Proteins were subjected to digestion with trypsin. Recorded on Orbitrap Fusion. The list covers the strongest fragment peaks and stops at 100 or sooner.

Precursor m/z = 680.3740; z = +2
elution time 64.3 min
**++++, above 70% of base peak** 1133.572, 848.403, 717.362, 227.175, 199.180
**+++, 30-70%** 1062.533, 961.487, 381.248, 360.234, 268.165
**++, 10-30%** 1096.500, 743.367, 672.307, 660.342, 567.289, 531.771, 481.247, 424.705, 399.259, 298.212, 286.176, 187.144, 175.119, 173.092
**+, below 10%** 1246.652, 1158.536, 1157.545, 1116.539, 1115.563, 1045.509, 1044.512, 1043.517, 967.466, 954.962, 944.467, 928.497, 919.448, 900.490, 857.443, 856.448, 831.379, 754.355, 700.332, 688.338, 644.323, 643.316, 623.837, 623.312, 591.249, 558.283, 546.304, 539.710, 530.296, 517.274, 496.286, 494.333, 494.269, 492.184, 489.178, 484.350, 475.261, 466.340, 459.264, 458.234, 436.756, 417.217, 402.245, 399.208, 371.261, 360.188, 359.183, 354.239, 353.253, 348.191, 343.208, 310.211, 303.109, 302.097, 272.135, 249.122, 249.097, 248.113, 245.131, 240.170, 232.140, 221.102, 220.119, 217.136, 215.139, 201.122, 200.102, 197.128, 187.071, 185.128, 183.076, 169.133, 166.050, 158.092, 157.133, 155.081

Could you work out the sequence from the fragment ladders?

Converting the precursor at m/z 680.3740 (2+) to neutral mass gives 1358.733 Da.

From a start of water plus a proton (19.018), the y ions read from the C-terminal end:
y1 175.119: +156.101 = R
y2 232.140: +57.021 = G
y3 360.234: +128.094 = K
y4 475.261: +115.027 = D
y5 546.304: +71.043 = A
y6 660.342: +114.038 = N
y7 717.362: +57.020 = G
y8 848.403: +131.041 = M
y9 961.487: +113.084 = L/I
y10 1062.533: +101.046 = T
y11 1133.572: +71.039 = A
y12 1246.652: +113.080 = L/I
What remains between the final y ion and the whole peptide (MH+)? 113.09 = L/I

b series | from N-terminus | start H+ (1.007):
b2 227.175: +226.168 = tentatively L/I + L/I
b3 298.212: +71.037 = A
b4 399.259: +101.047 = T

For the matched peptide, IIATLMGNADKGR, the calculated mass is 1358.734 Da. The mass differences alone cannot distinguish L from I.

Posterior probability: 0.99
Fragment annotation: y1+ (175.119); y2+ (232.140); y3+ (360.234); y4+ (475.261); y5+ (546.304); y6+ (660.342); y7+ (717.362); y7++ (359.183); y8+ (848.403); y8++ (424.705); y9+ (961.487); y9++ (481.247); y10+ (1062.533); y10++ (531.771); y11+ (1133.572); y11++ (567.289); y12+ (1246.652); y12++ (623.837); b2+ (227.175); b3+ (298.212); b4+ (399.259); y1-NH3+ (158.092); y3-NH3+ (343.208); y4-NH3+ (458.234); y6-NH3+ (643.316); y7-NH3+ (700.332); y8-NH3+ (831.379); y9-NH3+ (944.467); y10-NH3+ (1045.509); y11-H2O+ (1115.563); y11-NH3+ (1116.539); y11-H2O++ (558.283); b4-H2O+ (381.248); b5-H2O+ (494.333); a2+ (199.180); internal AT-H2O (155.081); internal IA-CO (157.133); internal AT (173.092); internal IA (185.128); internal AD (187.071); internal TL-CO (187.144); internal TL-H2O (197.128); internal TL (215.139); internal LM-CO (217.136); internal LM (245.131); internal IAT-H2O (268.165); internal IAT (286.176); internal ATLM (417.217)